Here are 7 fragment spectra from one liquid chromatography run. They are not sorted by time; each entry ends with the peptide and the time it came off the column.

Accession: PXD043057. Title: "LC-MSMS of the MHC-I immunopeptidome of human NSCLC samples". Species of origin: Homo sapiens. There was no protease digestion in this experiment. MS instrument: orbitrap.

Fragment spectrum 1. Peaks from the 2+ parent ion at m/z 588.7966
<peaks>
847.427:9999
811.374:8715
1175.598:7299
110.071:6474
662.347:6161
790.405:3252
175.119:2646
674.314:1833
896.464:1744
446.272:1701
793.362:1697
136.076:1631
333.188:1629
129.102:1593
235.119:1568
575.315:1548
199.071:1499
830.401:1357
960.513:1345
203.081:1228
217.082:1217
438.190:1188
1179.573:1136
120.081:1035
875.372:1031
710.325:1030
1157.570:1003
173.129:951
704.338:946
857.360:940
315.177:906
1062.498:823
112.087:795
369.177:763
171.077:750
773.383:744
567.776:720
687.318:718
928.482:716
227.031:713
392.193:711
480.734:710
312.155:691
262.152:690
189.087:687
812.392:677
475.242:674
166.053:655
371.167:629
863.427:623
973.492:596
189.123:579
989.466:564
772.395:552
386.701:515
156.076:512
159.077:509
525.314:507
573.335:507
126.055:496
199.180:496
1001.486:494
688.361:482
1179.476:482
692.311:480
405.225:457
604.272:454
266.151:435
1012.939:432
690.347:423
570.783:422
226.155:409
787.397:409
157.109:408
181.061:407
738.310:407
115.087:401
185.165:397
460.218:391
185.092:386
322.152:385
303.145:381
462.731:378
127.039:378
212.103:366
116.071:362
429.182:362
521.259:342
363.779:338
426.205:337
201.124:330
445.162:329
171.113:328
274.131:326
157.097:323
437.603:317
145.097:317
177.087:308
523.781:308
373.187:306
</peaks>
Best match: ESLGQSELASR
How sure: confident
Runners-up: none found
Fragment annotation: 112.087 -> imm(R-NH3), 157.109 -> y1-H2O, 175.119 -> y1, 189.087 -> a2, 199.071 -> b2-H2O, 217.082 -> b2, 262.152 -> y2, 312.155 -> b3-H2O, 315.177 -> y3-H2O, 333.188 -> y3, 369.177 -> b4-H2O, 386.701 -> y7-H2O++, 446.272 -> y4, 575.315 -> y5, 662.347 -> y6, 772.395 -> y7-H2O, 773.383 -> y7-NH3, 790.405 -> y7, 830.401 -> y8-NH3, 847.427 -> y8, 960.513 -> y9
tR = 29.9 min

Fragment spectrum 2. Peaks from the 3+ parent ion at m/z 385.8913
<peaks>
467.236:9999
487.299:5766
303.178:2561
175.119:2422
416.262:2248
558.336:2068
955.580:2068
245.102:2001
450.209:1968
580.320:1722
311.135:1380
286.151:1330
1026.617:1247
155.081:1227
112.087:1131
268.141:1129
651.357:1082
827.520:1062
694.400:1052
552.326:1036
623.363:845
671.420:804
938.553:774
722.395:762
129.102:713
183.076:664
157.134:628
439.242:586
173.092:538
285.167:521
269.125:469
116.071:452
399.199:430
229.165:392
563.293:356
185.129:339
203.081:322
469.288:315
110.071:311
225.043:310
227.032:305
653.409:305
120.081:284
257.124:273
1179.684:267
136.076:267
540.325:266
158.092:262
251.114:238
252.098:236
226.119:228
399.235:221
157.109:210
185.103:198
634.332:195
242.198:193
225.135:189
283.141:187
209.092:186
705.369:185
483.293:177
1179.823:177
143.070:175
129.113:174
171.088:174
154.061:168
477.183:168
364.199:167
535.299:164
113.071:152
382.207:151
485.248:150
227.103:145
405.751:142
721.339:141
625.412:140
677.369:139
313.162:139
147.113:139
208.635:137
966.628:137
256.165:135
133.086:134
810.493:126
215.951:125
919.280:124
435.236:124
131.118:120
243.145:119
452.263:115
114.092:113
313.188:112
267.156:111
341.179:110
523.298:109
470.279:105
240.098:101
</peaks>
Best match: EAQRLAAIQR
How sure: confident
Runners-up: none found
Fragment annotation: 112.087 -> imm(R-NH3), 129.113 -> imm(R), 157.109 -> y1-H2O, 157.134 -> int(LA-CO), 158.092 -> y1-NH3, 173.092 -> a2, 175.119 -> y1, 183.076 -> b2-H2O, 185.129 -> int(LA), 208.635 -> y3++, 256.165 -> int(LAA), 285.167 -> y2-H2O, 286.151 -> y2-NH3, 303.178 -> y2, 311.135 -> b3-H2O, 313.188 -> int(AIQ), 399.235 -> y3-NH3, 405.751 -> y7-NH3++, 416.262 -> y3, 467.236 -> b4-H2O, 469.288 -> y4-H2O, 485.248 -> b4, 487.299 -> y4, 558.336 -> y5, 580.320 -> b5-H2O, 651.357 -> b6-H2O, 671.420 -> y6, 722.395 -> b7-H2O, 810.493 -> y7-NH3, 827.520 -> y7, 938.553 -> y8-NH3, 955.580 -> y8, 1026.617 -> y9
tR = 24.9 min

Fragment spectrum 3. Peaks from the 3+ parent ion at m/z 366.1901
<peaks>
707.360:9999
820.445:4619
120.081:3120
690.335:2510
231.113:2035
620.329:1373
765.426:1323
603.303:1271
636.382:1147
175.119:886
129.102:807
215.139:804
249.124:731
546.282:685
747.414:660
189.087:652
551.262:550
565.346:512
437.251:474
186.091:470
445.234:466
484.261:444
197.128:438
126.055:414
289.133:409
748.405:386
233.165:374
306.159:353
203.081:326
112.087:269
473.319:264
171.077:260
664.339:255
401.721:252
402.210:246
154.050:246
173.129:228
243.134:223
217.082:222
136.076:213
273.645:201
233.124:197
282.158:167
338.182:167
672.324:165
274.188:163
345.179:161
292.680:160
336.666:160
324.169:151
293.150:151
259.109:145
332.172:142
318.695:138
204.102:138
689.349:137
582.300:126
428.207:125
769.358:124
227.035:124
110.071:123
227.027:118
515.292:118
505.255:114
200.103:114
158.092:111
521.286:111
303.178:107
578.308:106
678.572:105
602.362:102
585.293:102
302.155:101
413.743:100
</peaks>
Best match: EFISGTRMR
How sure: confident
Runners-up: none found
Fragment annotation: 112.087 -> imm(R-NH3), 120.081 -> imm(F), 158.092 -> y1-NH3, 175.119 -> y1, 249.124 -> a2, 259.109 -> b2-H2O, 273.645 -> y4-NH3++, 282.158 -> y4++, 289.133 -> y2-NH3, 302.155 -> y5-NH3++, 306.159 -> y2, 345.179 -> y6-H2O++, 401.721 -> y7-H2O++, 402.210 -> y7-NH3++, 445.234 -> y3-NH3, 484.261 -> y8++, 546.282 -> y4-NH3, 603.303 -> y5-NH3, 620.329 -> y5, 689.349 -> y6-H2O, 690.335 -> y6-NH3, 707.360 -> y6, 820.445 -> y7
tR = 31.2 min

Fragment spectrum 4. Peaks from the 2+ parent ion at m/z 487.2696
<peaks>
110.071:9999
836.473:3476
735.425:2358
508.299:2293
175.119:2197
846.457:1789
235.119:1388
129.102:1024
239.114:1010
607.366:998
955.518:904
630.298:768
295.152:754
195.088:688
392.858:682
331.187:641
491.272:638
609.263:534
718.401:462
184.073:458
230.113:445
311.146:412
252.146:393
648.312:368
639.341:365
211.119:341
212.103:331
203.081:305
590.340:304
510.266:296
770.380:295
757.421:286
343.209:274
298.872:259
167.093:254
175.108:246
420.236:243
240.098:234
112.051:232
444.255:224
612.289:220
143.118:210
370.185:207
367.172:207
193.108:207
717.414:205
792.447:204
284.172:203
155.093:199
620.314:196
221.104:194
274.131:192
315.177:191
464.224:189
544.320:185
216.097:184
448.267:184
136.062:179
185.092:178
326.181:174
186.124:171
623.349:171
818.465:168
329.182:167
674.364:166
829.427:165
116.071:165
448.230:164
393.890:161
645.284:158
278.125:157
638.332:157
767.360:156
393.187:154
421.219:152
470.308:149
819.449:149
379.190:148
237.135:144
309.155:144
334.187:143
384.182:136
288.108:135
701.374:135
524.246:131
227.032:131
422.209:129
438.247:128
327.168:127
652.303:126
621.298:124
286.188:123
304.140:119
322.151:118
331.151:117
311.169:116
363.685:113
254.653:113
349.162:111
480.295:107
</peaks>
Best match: HTQVPVHR
How sure: confident
Runners-up: none found
Fragment annotation: 110.071 -> imm(H), 175.119 -> y1, 211.119 -> a2, 212.103 -> int(TQ-H2O), 221.104 -> b2-H2O, 230.113 -> int(TQ), 237.135 -> int(VH), 239.114 -> b2, 254.653 -> y4++, 295.152 -> y2-NH3, 311.169 -> int(TQV-H2O), 329.182 -> int(TQV), 334.187 -> int(PVH), 349.162 -> b3-H2O, 367.172 -> b3, 448.230 -> b4-H2O, 491.272 -> y4-NH3, 508.299 -> y4, 590.340 -> y5-NH3, 607.366 -> y5, 718.401 -> y6-NH3, 735.425 -> y6, 818.465 -> y7-H2O, 819.449 -> y7-NH3, 836.473 -> y7
tR = 13.3 min

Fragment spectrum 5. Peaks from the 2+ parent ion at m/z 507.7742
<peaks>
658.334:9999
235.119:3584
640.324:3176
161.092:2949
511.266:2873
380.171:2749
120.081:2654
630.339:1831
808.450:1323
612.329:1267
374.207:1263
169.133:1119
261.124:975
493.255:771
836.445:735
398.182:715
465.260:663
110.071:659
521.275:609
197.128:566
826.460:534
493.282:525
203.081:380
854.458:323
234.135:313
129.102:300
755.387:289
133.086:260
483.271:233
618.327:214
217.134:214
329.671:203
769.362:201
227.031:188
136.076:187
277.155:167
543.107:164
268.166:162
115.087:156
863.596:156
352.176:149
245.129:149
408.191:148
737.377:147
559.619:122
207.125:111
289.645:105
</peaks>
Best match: HPYLFPVAA
How sure: confident
Runners-up: none found
Fragment annotation: 110.071 -> imm(H), 120.081 -> imm(F), 136.076 -> imm(Y), 161.092 -> y2, 169.133 -> int(PV-CO), 197.128 -> int(PV), 207.125 -> a2, 217.134 -> int(FP-CO), 235.119 -> b2, 245.129 -> int(FP), 261.124 -> int(PY), 268.166 -> int(PVA), 277.155 -> int(YL), 329.671 -> b5++, 374.207 -> int(PYL), 380.171 -> b3-H2O, 398.182 -> b3, 483.271 -> a4, 493.255 -> b4-H2O, 511.266 -> b4, 521.275 -> int(PYLF), 618.327 -> int(PYLFP), 630.339 -> a5, 640.324 -> b5-H2O, 658.334 -> b5, 737.377 -> b6-H2O, 755.387 -> b6, 826.460 -> a7, 836.445 -> b7-H2O, 854.458 -> b7
tR = 61.8 min

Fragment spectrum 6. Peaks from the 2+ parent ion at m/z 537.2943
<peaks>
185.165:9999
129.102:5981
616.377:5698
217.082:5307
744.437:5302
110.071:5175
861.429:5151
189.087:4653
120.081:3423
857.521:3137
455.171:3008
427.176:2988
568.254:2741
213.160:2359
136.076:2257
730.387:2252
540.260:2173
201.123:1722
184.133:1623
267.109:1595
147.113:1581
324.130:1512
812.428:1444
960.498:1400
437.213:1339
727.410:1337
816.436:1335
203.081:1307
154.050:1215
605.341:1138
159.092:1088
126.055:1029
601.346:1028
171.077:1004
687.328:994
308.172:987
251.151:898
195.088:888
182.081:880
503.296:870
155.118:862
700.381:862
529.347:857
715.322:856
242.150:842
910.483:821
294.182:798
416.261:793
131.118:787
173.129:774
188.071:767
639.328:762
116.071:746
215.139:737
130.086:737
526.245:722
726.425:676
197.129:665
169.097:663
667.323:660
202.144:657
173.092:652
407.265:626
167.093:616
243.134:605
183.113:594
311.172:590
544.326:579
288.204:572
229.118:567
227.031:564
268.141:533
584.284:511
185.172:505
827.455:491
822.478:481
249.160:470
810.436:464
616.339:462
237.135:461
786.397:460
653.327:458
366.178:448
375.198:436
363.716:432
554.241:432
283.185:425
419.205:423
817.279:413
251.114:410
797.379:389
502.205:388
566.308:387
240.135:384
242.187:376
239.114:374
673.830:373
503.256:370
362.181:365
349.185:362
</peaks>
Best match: LVMEGHLFK
How sure: confident
Runners-up: none found
Fragment annotation: 110.071 -> imm(H), 120.081 -> imm(F), 129.102 -> y1-H2O, 130.086 -> y1-NH3, 147.113 -> y1, 185.165 -> a2, 213.160 -> b2, 294.182 -> y2, 308.172 -> int(GHL), 324.130 -> int(EGH), 407.265 -> y3, 437.213 -> int(EGHL), 455.171 -> int(MEGH), 544.326 -> y4, 601.346 -> y5, 639.328 -> a6, 667.323 -> b6, 730.387 -> y6, 861.429 -> y7, 960.498 -> y8
tR = 48.2 min

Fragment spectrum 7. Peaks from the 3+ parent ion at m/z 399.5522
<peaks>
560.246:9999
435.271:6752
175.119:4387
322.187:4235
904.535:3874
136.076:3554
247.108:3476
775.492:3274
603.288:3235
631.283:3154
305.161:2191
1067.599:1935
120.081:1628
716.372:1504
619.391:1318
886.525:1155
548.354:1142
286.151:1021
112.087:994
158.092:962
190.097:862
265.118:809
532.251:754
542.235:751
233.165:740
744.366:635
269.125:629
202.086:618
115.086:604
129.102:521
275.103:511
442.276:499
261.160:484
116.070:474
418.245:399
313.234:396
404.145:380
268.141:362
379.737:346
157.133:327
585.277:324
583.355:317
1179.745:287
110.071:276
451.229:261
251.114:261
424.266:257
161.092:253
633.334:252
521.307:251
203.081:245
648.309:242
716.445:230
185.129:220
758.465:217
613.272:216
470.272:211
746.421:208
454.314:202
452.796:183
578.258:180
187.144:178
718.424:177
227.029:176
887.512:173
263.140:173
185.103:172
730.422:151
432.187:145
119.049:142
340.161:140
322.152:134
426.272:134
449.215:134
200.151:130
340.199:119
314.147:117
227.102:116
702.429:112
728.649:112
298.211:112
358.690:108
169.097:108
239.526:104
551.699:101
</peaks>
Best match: EYERAIIFR
How sure: confident
Runners-up: none found
Fragment annotation: 112.087 -> imm(R-NH3), 120.081 -> imm(F), 136.076 -> imm(Y), 157.133 -> int(AI-CO), 158.092 -> y1-NH3, 175.119 -> y1, 185.129 -> int(AI), 233.165 -> int(IF-CO), 261.160 -> int(IF), 265.118 -> a2, 268.141 -> int(ER-H2O), 275.103 -> b2-H2O, 286.151 -> int(ER), 298.211 -> int(AII), 305.161 -> y2-NH3, 322.187 -> y2, 379.737 -> y6-NH3++, 404.145 -> b3-H2O, 418.245 -> y3-NH3, 435.271 -> y3, 449.215 -> int(YER), 454.314 -> int(RAII), 470.272 -> int(ERAI), 548.354 -> y4, 560.246 -> b4-H2O, 578.258 -> b4, 619.391 -> y5, 631.283 -> b5-H2O, 744.366 -> b6-H2O, 758.465 -> y6-NH3, 775.492 -> y6, 886.525 -> y7-H2O, 887.512 -> y7-NH3, 904.535 -> y7, 1067.599 -> y8
tR = 45.2 min